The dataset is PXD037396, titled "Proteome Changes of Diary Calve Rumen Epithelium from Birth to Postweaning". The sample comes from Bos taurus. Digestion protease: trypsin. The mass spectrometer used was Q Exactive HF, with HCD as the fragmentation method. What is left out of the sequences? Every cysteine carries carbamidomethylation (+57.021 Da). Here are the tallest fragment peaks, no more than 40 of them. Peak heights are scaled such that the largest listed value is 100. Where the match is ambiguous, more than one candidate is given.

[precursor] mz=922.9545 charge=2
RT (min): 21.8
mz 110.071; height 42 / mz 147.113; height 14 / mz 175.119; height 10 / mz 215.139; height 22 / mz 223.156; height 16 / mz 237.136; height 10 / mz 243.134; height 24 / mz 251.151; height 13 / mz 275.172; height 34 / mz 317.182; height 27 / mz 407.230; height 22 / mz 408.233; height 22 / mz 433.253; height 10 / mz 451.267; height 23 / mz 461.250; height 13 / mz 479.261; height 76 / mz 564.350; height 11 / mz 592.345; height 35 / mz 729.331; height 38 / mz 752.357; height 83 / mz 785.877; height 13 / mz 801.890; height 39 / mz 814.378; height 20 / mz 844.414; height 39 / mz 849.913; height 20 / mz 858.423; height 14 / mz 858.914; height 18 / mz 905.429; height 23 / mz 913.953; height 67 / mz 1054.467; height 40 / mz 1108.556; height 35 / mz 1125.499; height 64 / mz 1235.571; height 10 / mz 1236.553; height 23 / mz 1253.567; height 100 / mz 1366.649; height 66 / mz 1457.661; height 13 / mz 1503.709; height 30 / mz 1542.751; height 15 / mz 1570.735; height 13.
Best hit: unassigned
Precursor neutral mass: 1843.894 Da